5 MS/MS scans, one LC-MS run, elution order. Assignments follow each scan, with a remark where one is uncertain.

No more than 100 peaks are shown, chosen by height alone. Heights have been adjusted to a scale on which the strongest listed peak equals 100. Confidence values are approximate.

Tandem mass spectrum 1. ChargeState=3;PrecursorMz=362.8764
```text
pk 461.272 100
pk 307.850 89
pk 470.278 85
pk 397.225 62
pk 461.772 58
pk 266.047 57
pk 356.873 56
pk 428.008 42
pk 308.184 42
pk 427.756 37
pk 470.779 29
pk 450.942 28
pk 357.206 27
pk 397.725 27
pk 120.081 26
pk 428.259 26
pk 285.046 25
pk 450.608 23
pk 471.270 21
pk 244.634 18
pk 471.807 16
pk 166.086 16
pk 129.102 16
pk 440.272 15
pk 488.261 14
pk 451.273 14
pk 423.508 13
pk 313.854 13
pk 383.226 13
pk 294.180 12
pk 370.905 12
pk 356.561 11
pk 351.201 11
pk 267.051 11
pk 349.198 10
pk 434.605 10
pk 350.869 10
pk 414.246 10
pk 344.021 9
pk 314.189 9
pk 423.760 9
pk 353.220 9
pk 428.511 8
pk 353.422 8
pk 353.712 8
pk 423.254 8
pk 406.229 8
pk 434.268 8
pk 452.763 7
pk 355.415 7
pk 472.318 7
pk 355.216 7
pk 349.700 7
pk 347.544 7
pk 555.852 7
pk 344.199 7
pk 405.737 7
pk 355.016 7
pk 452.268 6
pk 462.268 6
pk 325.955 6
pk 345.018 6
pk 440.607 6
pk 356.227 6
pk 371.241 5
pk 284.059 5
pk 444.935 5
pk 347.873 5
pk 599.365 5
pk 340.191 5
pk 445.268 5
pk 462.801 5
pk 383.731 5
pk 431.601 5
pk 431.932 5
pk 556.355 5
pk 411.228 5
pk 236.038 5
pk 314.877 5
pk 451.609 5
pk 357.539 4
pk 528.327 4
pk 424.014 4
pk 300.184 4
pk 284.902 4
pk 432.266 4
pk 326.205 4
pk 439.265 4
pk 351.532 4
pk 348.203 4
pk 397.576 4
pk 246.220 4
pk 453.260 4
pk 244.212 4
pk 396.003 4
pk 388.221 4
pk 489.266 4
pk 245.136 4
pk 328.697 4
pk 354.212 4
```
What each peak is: 166.086 y1, 294.180 y2, 488.261 y4, 244.634 y4++, 414.246 b4, 471.270 b5, 599.365 b6, 300.184 b6++, 328.697 b7++, 397.225 b8++, 461.272 b9++, 388.221 b8-H2O++, 452.268 b9-H2O++, 452.763 b9-NH3++, 356.873 precursor-H2O+++, 356.227 internal GLGK, 120.081 F immonium, 245.136 y4++ 13C, 357.206 precursor-H2O+++ 13C, 357.539 precursor-H2O+++ 13C2, 397.725 b8++ 13C, 461.772 b9++ 13C, 489.266 y4 13C
Shortlist: {"SRGLGKGHKF": "99%"}
Neutral mass: 1085.607 Da | Order not fixed by the main ion series: S1-L4

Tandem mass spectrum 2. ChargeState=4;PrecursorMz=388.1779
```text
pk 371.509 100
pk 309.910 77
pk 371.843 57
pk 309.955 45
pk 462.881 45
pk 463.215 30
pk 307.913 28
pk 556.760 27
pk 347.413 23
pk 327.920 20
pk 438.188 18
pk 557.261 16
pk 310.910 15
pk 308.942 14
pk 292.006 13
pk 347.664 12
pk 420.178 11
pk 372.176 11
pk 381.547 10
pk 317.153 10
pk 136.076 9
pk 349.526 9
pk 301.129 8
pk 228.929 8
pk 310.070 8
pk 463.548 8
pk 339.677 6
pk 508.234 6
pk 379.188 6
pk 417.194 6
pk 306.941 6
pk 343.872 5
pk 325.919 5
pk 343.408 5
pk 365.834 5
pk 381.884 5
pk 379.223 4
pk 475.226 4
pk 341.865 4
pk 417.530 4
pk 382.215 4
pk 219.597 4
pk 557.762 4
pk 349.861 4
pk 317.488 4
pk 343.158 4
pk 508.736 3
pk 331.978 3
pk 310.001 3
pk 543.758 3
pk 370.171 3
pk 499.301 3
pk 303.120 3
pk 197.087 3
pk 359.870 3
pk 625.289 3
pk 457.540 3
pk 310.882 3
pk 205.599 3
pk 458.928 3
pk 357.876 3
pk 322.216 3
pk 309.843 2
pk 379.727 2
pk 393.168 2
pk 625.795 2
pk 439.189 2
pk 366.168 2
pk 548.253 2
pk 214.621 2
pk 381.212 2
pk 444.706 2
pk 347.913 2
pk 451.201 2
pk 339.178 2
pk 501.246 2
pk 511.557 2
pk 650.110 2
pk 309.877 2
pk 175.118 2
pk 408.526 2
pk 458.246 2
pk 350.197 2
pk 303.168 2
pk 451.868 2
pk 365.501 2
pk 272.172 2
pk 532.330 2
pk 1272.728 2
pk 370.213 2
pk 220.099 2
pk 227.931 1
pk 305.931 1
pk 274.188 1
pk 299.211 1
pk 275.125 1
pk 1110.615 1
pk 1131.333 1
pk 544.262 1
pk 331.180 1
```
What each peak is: 501.246 y3, 508.234 y7++, 556.760 y8++, 371.509 y8+++, 625.289 y9++, 417.194 y9+++, 462.881 y10+++, 347.413 y10++++, 301.129 b2, 438.188 b3, 219.597 b3++, 420.178 b3-H2O, 372.176 internal HHP, 136.076 Y immonium, 220.099 b3++ 13C, 347.664 y10++++ 13C, 347.913 y10++++ 13C2, 371.843 y8+++ 13C, 417.530 y9+++ 13C, 439.189 b3 13C, 463.215 y10+++ 13C, 463.548 y10+++ 13C2, 508.736 y7++ 13C, 557.261 y8++ 13C, 557.762 y8++ 13C2, 625.795 y9++ 13C
Shortlist: {"YHHPQDRDRYY": "90%"}
Neutral mass: 1548.682 Da | Order not fixed by the main ion series: Q5-D8, R9-Y11

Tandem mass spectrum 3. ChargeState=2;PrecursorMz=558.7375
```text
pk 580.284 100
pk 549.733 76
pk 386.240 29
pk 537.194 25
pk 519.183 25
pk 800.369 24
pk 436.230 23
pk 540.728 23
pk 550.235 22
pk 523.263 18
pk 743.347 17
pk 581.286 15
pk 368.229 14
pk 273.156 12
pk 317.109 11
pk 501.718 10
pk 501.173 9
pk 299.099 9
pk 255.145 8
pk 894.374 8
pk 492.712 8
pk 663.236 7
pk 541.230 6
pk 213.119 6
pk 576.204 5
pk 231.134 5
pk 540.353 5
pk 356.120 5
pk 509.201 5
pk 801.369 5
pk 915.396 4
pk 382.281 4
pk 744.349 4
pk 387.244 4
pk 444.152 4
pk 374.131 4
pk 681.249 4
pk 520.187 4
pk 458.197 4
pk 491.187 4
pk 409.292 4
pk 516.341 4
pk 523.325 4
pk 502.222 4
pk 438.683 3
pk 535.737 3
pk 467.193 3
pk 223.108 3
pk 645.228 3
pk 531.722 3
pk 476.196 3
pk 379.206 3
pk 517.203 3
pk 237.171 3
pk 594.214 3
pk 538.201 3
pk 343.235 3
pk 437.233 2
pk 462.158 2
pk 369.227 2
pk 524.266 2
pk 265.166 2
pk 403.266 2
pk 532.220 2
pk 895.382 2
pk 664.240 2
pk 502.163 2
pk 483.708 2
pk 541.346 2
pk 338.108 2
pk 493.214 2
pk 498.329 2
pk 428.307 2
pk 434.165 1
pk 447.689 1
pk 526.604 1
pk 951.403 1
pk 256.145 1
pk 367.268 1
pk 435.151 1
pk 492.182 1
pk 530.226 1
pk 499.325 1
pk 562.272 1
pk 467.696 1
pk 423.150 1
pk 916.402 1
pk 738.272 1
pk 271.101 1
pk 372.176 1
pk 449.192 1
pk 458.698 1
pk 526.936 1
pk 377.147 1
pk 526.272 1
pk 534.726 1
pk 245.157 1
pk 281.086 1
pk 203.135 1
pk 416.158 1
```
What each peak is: 223.108 y2, 379.206 y3, 436.230 y4, 523.263 y5, 580.284 y6, 743.347 y7, 372.176 y7++, 800.369 y8, 915.396 y9, 458.197 y9++, 501.718 y10++, 530.226 y11++, 317.109 b4, 374.131 b5, 537.194 b6, 594.214 b7, 681.249 b8, 738.272 b9, 894.374 b10, 447.689 b10++, 476.196 b11++, 562.272 y6-H2O, 449.192 y9-H2O++, 492.712 y10-H2O++, 299.099 b4-H2O, 356.120 b5-H2O, 519.183 b6-H2O, 576.204 b7-H2O, 663.236 b8-H2O, 438.683 b10-H2O++, 467.193 b11-H2O++, 509.201 a6, 549.733 precursor-H2O++, 423.150 internal SDGY, 437.233 y4 13C, 458.698 y9++ 13C, 467.696 b11-H2O++ 13C, 493.214 y10-H2O++ 13C, 502.222 y10++ 13C, 520.187 b6-H2O 13C, 524.266 y5 13C, 538.201 b6 13C, 550.235 precursor-H2O++ 13C, 581.286 y6 13C, 664.240 b8-H2O 13C, 744.349 y7 13C, 801.369 y8 13C, 895.382 b10 13C, 916.402 y9 13C
Shortlist: {"GGSDGYGSGRGF": "99%"}
Neutral mass: 1115.460 Da | Order not fixed by the main ion series: none

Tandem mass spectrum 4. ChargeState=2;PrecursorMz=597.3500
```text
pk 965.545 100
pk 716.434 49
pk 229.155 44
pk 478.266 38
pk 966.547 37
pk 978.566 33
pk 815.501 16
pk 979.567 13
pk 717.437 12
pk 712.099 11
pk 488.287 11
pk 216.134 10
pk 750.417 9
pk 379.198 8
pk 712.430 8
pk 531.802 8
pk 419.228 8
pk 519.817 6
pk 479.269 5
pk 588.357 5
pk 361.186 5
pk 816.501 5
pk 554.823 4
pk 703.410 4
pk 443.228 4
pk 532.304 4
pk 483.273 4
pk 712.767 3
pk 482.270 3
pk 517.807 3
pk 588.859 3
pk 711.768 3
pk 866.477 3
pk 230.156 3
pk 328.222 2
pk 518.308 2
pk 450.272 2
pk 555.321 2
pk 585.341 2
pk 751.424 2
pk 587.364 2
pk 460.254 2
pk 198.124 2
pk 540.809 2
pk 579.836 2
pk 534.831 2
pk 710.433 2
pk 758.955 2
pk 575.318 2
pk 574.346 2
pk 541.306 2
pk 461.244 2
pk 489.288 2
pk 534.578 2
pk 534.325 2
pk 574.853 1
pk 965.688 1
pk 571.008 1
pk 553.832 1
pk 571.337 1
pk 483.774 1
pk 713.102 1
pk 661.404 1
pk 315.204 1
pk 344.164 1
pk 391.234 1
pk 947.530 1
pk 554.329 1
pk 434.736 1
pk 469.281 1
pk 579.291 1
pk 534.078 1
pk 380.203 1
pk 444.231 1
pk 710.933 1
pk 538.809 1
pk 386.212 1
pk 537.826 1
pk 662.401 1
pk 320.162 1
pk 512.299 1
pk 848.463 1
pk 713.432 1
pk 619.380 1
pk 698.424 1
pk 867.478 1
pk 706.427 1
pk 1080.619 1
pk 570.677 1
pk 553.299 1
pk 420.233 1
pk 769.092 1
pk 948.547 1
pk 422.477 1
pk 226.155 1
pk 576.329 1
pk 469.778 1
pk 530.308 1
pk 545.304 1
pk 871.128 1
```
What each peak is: 229.155 y2, 328.222 y3, 619.380 y5, 716.434 y6, 815.501 y7, 978.566 y8, 553.832 y9++, 216.134 b2, 379.198 b3, 478.266 b4, 575.318 b5, 703.410 b6, 866.477 b7, 965.545 b8, 483.273 b8++, 531.802 b9++, 198.124 b2-H2O, 361.186 b3-H2O, 460.254 b4-H2O, 848.463 b7-H2O, 947.530 b8-H2O, 450.272 a4, 226.155 internal PK, 391.234 internal KYV, 488.287 internal KYVP, 585.341 internal PKYVP, 230.156 y2 13C, 380.203 b3 13C, 479.269 b4 13C, 483.774 b8++ 13C, 489.288 internal KYVP 13C, 532.304 b9++ 13C, 554.329 y9++ 13C, 717.437 y6 13C, 816.501 y7 13C, 867.478 b7 13C, 966.547 b8 13C, 979.567 y8 13C
Shortlist: {"SKYVPKYVPL": "99%"}
Neutral mass: 1192.685 Da | Order not fixed by the main ion series: none

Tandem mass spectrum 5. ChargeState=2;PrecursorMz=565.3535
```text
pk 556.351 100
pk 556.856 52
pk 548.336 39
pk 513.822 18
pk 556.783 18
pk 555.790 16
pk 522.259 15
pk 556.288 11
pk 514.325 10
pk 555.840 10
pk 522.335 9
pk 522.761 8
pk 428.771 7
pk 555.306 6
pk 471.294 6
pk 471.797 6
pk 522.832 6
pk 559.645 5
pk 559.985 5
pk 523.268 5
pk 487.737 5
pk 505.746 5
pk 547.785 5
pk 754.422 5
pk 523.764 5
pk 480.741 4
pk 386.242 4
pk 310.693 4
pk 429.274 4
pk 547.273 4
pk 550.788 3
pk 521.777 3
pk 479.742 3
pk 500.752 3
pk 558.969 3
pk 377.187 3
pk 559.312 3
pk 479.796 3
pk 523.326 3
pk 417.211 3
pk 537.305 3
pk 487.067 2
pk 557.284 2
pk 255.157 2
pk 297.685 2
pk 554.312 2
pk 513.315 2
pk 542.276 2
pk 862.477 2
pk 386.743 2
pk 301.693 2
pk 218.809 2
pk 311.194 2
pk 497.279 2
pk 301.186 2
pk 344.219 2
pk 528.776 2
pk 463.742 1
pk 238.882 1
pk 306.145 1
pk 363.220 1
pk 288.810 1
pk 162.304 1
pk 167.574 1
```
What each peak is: none made
Shortlist: unknown
Neutral mass: 1128.692 Da

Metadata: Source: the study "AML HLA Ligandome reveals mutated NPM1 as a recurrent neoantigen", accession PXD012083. The specimen is from Homo sapiens. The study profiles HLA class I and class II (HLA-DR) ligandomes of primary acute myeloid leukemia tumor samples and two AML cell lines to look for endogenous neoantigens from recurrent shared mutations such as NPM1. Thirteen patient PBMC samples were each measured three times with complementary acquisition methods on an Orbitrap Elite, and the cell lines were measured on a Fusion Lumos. No protease was added before measurement. Fragmentation mode: CID.